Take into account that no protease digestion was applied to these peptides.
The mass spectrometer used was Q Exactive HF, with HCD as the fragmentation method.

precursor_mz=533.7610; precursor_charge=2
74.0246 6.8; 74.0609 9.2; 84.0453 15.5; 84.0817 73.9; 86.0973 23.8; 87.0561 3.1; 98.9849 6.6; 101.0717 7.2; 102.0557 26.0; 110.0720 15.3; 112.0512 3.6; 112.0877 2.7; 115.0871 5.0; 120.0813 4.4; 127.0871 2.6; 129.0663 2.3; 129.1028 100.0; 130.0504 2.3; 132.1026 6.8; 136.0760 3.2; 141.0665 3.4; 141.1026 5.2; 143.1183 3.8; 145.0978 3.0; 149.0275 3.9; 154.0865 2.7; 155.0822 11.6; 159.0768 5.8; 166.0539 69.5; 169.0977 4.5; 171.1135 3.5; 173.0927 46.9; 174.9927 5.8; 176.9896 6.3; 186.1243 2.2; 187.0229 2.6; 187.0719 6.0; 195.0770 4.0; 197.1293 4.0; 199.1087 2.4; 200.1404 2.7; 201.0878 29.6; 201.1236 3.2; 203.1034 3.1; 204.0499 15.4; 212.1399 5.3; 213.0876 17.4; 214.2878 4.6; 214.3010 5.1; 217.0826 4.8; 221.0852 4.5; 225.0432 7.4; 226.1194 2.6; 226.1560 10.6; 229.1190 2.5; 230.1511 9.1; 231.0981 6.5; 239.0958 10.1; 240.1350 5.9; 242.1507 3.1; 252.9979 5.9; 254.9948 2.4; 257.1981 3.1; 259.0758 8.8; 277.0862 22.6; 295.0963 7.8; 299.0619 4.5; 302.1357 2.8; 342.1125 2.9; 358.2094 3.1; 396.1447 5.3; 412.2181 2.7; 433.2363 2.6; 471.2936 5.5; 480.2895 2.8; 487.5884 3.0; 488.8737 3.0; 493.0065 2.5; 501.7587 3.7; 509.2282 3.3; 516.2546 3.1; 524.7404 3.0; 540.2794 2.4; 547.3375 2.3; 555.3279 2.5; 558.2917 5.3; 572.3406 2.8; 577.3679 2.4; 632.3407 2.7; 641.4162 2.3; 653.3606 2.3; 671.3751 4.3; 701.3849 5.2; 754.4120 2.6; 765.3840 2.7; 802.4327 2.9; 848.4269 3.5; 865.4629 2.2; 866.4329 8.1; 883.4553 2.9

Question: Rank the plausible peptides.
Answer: AETKQLTEM[Oxidation] 99%

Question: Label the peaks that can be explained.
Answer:
74.0609	imm(T)
84.0453	imm(E-H2O)
84.0817	imm(K-NH3)
86.0973	imm(L/I)
101.0717	imm(Q)
102.0557	imm(E)
166.0539	y1
173.0927	a2
201.0878	b2
231.0981	y2-CH4SO
277.0862	y2-H2O
295.0963	y2
302.1357	b3
358.2094	TKQ internal
396.1447	y3
412.2181	b4-H2O
471.2936	TKQL internal
501.7587	precursor-CH4SO^2
509.2282	y4
540.2794	b5-H2O
558.2917	b5
653.3606	b6-H2O
671.3751	b6
701.3849	y6-CH4SO
754.4120	b7-H2O
765.3840	y6
802.4327	y7-CH4SO
848.4269	y7-H2O
866.4329	y7
883.4553	b8-H2O

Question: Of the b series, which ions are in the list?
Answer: b2, b3, b5 and b6.

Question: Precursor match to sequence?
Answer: The error is +5.8 ppm, given a calculated m/z of 533.7579.

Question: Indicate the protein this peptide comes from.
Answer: Transcription factor BTF3 (BTF3, P20290), residues 138 to 146.

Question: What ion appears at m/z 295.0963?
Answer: m/z 295.0963 is labelled y2, which refers to the last 2 residues (EM), charge 1+.